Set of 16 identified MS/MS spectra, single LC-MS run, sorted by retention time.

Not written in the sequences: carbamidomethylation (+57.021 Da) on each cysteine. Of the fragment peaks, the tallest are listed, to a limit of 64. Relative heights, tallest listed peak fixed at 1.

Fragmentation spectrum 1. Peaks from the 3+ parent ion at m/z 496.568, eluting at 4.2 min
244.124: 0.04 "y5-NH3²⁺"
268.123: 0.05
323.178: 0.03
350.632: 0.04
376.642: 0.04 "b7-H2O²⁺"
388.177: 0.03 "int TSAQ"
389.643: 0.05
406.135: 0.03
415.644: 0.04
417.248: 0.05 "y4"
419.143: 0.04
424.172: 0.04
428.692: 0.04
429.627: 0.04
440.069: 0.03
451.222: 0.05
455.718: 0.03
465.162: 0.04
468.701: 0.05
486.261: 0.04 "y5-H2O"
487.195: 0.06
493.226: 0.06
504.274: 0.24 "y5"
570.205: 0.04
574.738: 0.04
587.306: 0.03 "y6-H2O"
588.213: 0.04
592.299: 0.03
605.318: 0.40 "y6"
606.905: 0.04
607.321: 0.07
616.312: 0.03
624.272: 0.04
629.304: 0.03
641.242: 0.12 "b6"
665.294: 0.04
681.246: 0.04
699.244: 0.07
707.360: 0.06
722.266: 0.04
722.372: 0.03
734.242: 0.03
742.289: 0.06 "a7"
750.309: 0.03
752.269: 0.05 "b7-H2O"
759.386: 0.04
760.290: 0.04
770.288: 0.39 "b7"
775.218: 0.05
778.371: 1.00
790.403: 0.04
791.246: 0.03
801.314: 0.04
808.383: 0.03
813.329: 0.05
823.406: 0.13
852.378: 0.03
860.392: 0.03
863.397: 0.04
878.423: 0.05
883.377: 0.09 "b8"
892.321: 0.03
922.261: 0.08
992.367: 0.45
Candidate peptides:
1) ASEHSEEITSAQAK: 90%

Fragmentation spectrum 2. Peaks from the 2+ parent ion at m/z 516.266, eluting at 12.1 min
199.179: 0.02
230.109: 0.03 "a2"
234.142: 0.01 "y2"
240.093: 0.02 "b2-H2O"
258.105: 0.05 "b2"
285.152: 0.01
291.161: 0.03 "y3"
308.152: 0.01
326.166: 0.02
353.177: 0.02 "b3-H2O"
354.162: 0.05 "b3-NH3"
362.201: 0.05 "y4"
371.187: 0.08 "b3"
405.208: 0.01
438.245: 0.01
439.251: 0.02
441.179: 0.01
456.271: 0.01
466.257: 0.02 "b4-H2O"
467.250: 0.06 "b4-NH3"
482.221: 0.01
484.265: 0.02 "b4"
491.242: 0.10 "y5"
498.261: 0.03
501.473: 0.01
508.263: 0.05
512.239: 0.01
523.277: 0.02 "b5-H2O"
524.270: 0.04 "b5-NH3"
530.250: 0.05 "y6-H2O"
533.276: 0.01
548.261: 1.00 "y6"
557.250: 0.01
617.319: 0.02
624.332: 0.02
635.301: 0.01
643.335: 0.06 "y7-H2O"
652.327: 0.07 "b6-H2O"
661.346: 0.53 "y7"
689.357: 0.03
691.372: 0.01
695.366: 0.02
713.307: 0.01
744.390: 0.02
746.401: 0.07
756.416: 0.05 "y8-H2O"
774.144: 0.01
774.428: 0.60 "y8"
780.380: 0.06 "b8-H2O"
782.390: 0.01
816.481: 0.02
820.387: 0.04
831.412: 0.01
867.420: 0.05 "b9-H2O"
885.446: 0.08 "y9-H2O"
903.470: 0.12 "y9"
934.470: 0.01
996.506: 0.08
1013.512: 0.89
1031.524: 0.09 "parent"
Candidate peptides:
1) QELIGEAGSK: 99%

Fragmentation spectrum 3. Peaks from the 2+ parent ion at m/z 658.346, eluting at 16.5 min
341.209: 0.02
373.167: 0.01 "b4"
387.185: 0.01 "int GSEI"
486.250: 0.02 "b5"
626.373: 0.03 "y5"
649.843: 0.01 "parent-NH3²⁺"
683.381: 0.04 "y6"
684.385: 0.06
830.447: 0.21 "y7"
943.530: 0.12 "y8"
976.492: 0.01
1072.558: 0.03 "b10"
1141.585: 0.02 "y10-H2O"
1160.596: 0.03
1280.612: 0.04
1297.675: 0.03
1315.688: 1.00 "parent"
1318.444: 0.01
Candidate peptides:
1) VGSEIFGERPPK: 90%

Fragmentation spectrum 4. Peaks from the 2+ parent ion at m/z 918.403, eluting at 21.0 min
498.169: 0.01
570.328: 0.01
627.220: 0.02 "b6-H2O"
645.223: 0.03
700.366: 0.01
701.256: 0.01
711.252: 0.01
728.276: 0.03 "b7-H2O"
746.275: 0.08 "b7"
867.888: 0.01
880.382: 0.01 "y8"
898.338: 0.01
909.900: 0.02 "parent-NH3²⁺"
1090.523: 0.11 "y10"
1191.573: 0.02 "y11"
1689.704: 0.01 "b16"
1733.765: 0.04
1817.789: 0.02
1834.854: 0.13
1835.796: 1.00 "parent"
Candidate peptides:
1) EGAEEETPISEDSSLDK: 90%

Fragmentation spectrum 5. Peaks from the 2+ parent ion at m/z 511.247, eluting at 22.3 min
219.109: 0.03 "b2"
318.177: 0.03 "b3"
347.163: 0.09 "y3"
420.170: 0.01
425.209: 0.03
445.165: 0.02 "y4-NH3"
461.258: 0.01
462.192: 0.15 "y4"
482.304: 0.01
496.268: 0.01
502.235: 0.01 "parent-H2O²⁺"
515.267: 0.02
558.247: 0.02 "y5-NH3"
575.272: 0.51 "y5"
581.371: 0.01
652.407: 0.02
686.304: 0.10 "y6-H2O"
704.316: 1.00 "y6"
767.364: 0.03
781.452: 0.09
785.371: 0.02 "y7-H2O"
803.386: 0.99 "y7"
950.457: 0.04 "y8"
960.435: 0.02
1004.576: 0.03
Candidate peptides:
1) AFVELDGDR: 99%
Probably mixed in: QLEAVLPPR, charge 2, m/z 511.80; its peaks: y4 482.304, y5 581.371, y6 652.407, y7 781.452

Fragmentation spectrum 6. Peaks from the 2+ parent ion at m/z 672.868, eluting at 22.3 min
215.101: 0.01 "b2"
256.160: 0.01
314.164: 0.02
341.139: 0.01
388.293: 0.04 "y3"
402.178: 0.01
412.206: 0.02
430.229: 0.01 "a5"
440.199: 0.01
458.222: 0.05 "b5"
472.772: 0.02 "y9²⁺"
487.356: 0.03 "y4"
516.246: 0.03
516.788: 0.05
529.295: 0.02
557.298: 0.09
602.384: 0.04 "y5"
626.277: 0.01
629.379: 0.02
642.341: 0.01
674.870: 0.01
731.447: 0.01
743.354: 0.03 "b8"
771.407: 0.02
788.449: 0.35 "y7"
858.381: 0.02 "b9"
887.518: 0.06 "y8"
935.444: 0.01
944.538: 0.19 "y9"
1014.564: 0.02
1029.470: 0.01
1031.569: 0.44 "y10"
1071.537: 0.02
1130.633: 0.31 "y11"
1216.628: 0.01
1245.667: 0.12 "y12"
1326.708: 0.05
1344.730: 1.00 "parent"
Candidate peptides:
1) VDVSGVGEDVLKK: 99%

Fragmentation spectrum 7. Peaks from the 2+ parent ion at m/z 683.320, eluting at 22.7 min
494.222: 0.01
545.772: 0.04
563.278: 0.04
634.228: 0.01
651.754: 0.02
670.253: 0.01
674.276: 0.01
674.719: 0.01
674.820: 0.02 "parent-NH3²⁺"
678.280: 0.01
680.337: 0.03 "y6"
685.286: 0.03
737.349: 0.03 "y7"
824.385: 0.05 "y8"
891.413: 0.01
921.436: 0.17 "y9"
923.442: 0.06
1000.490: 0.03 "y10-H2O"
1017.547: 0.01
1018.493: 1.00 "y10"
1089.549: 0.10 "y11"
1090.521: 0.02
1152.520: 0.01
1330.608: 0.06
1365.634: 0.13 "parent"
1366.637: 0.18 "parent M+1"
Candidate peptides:
1) EFAPPSGPSSSFR: 99%

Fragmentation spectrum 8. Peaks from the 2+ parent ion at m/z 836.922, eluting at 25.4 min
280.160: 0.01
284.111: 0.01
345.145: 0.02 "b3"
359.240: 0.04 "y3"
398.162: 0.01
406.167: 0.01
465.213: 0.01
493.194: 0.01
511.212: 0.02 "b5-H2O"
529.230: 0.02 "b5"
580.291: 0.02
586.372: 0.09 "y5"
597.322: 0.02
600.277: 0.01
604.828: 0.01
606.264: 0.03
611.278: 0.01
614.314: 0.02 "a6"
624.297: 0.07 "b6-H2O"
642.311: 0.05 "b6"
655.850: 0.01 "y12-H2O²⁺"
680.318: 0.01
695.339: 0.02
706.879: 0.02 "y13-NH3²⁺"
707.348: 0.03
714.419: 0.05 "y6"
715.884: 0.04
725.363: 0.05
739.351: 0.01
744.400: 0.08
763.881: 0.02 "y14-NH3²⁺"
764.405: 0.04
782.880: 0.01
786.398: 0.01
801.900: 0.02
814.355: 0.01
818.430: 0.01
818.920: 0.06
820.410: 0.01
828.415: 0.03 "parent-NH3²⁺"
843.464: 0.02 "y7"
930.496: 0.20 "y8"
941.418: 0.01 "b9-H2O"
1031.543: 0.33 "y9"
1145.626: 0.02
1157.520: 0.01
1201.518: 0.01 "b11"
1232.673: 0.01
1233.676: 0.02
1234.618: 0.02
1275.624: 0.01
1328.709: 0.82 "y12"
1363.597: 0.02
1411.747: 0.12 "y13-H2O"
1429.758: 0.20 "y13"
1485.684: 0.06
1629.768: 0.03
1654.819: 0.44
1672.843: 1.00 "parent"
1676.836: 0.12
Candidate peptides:
1) ENTPSITSEQNLAIR: 99%

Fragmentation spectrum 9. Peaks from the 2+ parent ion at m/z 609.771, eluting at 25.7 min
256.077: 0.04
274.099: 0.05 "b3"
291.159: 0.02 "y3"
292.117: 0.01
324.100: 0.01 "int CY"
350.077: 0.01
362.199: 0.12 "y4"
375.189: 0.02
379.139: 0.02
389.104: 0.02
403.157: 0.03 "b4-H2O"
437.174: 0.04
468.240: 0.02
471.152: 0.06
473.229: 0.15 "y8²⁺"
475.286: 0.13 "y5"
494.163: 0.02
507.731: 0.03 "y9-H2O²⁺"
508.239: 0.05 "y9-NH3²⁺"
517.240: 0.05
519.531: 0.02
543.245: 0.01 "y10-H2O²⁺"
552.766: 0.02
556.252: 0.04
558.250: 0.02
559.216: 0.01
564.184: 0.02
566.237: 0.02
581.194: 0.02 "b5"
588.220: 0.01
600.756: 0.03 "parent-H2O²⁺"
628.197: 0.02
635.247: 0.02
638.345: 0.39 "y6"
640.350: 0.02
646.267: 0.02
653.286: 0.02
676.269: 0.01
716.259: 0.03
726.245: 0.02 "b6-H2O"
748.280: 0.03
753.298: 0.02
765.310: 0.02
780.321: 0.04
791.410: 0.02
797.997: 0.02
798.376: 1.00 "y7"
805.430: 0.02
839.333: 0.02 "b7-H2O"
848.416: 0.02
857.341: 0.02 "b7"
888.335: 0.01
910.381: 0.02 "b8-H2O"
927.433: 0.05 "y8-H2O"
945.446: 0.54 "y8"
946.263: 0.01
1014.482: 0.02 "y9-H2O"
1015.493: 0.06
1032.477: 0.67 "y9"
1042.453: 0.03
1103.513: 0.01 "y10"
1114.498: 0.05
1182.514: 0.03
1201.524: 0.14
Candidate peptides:
1) DASFCYLAGSK: 99%

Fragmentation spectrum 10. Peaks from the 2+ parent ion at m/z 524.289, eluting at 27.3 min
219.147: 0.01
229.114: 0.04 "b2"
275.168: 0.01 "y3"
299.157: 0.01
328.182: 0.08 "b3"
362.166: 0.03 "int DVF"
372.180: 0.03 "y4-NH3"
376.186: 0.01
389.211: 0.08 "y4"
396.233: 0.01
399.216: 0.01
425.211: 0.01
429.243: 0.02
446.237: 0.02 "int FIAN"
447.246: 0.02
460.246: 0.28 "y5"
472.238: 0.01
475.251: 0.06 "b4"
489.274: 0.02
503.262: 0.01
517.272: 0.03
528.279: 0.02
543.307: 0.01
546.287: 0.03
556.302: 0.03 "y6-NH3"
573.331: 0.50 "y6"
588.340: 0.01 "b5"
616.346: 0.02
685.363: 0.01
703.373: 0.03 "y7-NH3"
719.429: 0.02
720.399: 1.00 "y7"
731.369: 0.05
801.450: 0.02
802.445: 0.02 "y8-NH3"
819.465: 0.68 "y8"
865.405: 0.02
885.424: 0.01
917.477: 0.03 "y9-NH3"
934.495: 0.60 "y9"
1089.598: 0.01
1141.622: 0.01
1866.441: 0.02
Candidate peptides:
1) IDVFIANAGK: 99%

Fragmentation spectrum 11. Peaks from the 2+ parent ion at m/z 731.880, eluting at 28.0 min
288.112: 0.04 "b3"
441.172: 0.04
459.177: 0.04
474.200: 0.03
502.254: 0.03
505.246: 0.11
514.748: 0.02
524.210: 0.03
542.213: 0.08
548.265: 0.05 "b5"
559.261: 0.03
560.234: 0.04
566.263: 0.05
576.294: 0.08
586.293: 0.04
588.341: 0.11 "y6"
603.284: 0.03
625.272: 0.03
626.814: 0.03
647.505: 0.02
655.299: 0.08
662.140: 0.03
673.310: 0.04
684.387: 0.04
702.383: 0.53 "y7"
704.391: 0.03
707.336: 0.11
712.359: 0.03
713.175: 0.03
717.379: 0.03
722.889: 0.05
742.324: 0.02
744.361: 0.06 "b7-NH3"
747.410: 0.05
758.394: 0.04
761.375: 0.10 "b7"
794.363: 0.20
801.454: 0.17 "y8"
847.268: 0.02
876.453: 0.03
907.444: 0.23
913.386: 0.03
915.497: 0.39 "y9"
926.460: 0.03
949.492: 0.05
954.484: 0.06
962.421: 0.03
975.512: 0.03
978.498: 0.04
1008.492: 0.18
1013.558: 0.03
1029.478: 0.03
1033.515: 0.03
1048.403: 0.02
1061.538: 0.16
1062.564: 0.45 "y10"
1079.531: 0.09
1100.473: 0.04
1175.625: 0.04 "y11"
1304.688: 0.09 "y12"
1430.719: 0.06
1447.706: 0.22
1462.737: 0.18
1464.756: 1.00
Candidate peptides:
1) SAEIFNVNGGTVVR: 90%

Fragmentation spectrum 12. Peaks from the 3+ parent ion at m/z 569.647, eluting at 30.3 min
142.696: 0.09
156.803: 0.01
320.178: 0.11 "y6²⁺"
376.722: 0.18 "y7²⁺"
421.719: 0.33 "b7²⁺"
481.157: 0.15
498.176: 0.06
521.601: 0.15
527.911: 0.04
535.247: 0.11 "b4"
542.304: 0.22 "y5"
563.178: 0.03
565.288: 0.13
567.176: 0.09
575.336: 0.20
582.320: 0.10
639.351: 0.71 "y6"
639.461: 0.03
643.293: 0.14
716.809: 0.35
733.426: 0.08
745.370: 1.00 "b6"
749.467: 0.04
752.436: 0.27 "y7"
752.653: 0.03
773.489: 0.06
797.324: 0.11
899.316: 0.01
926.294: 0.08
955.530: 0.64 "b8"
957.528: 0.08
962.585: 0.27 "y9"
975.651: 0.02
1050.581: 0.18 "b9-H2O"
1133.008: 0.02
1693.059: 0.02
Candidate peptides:
1) KNEYPLPILPGNPVR: 90%

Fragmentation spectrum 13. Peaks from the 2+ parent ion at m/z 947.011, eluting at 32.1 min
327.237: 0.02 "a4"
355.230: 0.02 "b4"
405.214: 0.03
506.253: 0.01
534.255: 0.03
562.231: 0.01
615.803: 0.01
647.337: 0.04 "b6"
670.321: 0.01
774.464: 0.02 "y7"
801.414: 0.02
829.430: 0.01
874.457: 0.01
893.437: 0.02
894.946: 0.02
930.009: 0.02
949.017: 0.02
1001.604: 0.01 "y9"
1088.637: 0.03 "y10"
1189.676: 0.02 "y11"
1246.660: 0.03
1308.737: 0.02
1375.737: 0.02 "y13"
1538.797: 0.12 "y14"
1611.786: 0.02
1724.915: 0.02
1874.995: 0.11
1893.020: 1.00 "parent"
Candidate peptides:
1) IGAIYEGTSNIQLTTIAK: 90%

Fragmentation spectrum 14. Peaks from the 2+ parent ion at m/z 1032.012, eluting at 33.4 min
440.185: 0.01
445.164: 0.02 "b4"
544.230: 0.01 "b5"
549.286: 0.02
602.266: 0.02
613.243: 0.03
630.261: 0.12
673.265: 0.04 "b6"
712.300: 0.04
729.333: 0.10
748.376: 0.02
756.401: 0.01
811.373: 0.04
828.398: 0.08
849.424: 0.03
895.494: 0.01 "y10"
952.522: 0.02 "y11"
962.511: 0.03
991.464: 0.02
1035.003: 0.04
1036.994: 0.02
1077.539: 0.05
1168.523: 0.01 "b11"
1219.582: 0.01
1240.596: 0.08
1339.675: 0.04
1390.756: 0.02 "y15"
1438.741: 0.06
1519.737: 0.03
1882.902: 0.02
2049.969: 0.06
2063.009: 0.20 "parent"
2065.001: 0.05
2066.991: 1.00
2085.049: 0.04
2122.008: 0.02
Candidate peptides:
1) DDVDVEPIDIGPPAAAAAAQK: 90%

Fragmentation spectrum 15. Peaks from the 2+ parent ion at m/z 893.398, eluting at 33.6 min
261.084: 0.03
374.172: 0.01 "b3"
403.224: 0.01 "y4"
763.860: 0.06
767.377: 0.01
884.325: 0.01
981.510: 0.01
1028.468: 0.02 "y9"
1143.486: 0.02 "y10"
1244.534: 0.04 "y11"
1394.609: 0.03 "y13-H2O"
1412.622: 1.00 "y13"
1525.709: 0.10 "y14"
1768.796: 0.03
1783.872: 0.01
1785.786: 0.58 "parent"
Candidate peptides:
1) MEIPATDFDFESANAK: 90%

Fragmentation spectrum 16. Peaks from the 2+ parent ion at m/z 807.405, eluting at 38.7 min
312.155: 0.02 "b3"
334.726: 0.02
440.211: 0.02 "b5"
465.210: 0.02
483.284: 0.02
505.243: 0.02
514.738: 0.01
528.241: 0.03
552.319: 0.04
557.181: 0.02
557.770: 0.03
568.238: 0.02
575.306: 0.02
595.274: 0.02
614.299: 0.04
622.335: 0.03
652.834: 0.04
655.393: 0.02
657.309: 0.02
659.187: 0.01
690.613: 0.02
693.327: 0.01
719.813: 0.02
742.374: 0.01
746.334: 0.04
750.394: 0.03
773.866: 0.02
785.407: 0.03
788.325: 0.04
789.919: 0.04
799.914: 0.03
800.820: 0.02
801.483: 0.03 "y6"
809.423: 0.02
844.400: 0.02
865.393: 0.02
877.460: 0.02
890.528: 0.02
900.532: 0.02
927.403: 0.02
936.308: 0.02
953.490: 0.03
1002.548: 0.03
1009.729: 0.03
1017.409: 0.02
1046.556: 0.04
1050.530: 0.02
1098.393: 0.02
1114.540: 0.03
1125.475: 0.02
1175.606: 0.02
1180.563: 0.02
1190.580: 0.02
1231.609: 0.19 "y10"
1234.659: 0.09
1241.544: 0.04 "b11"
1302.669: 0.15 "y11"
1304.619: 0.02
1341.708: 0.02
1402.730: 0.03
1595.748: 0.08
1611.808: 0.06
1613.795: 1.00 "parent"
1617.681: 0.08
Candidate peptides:
1) DPVAGEDEIEWILK: 90%

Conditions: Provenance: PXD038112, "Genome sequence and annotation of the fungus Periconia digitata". The sample under study is from Periconia digitata. Proteomic data were generated to support genome annotation of the fungus Periconia digitata, grown in several liquid media. Mycelium proteins were extracted sequentially with different buffers and analysed by LC-MS/MS. Sample conditions: strain: Y3 (CNCM I-4278); material: mycelium. Enzyme used for proteolysis: trypsin. Measurements were performed with timsTOF Pro as the instrument.